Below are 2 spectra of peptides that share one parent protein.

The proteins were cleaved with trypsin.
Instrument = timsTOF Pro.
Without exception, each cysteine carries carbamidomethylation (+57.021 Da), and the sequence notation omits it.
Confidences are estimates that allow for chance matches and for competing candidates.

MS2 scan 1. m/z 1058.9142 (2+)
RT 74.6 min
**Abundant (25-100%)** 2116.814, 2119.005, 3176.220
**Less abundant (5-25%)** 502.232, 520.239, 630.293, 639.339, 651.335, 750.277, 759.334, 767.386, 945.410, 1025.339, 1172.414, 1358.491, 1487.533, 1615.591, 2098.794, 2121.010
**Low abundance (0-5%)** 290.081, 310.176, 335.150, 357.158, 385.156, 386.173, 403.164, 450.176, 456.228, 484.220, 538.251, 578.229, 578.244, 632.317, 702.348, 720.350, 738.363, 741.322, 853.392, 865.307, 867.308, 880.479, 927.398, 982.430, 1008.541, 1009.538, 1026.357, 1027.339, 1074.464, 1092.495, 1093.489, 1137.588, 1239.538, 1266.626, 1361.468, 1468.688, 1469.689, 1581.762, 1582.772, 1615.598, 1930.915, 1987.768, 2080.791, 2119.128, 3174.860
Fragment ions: prec 2116.814 | y9 1172.414 | y10 1358.491 | b6 759.334 | b7 945.410 | y11 1487.533 | b4 502.232 | b5 630.293 | y6 750.277 | y8 1025.339 | y12 1615.591 | y7 865.307 | b6-H2O 741.322 | b3 403.164 | b7-H2O 927.398 | b4-H2O 484.220 | y3 450.176 | y2 335.150 | b3-H2O 385.156 | y4 578.229 | b8-H2O 1074.464 | b2 290.081 | y15 1987.768 | b8 1092.495
Match: ECLVQEWFCDGDQDCR (99%)

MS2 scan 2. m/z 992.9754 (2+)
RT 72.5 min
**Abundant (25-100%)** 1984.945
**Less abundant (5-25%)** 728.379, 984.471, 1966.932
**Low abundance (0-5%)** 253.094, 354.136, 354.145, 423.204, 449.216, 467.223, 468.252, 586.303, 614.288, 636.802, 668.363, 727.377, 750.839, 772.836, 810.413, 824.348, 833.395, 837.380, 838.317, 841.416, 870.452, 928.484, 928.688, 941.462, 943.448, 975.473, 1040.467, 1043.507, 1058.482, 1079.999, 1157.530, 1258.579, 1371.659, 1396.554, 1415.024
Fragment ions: prec 1984.945 | prec-NH3²⁺ 984.471 | b6 727.377 | b5 614.288 | y12 1258.579 | b4-H2O 449.216 | b4 467.223 | b3 354.145 | b7-H2O 810.413 | y6 668.363 | y11 1157.530 | y13 1371.659 | b2 253.094 | b9-H2O 1040.467 | b9 1058.482 | y4 468.252 | b8 943.448 | y8 870.452 | b16-H2O²⁺ 837.380
Match: DHTLFLTDDGTTSLSSFK (99%)

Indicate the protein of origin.
Very low-density lipoprotein receptor-like (lrp13, A0A8C9ZWA4, Sander lucioperca).

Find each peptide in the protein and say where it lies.
ECLVQEWFCDGDQDCR (344-359), DHTLFLTDDGTTSLSSFK (894-911).

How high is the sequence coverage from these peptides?
34 of 1414 amino acid residues (2%).